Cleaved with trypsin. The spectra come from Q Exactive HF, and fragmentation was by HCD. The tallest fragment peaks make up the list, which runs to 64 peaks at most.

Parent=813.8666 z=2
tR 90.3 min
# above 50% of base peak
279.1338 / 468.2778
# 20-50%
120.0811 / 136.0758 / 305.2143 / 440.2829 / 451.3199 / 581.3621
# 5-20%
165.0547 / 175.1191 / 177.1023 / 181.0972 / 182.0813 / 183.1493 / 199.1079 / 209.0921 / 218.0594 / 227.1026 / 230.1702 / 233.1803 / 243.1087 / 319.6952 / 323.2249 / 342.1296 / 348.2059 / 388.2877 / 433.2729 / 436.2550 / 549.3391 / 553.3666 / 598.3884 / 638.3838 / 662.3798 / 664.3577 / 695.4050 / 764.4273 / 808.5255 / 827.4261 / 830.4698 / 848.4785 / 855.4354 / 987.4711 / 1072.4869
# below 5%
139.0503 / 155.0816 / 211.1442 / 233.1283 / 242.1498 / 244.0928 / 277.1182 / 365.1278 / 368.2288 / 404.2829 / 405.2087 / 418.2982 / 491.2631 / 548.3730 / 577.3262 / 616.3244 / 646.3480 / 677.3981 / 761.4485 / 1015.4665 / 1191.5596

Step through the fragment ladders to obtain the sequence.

Taking the precursor at m/z 813.8666 with its charge of 2+, we get a neutral mass of 1625.719 Da.

b ions read from the N-terminal end; the starting point is a proton (1.007):
b1 468.2778: +467.2705 = Y with the terminal +304.21
b2 581.3621: +113.0843 = L/I
b3 638.3838: +57.0217 = G
b4 695.4050: +57.0212 = G
b5 855.4354: +160.0304 = C(+57.02)
b6 1015.4665: +160.0311 = C(+57.02)
b7 1072.4869: +57.0204 = G
Remaining mass between the last b ion and MH+ - H2O: 536.23 = a gap of unknown composition

Reading, N- to C-terminus: (tmtpro)-YLGGC(cam)C(cam)G<gap 536.23> (unresolved stretches are given as masses). Each L may be isoleucine.

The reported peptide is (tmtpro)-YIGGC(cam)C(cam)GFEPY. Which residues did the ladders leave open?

536.23: FEPY, 536.227 by calculation
Peptide mass: 1625.718 Da (calculated).

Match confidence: high, 99%
Assignments: 120.0811 immonium F, 136.0758 immonium Y, 182.0813 y1, 199.1079 internal-EP-CO, 209.0921 internal-EP-H2O, 218.0594 internal-GC(cam), 227.1026 internal-EP, 277.1182 internal-FE, 279.1338 y2, 305.2143 intact tag, 365.1278 internal-C(cam)GF, 440.2829 a1, 468.2778 b1, 553.3666 a2, 581.3621 b2, 638.3838 b3, 677.3981 b4-H2O, 695.4050 b4, 855.4354 b5, 987.4711 a6, 1015.4665 b6, 1072.4869 b7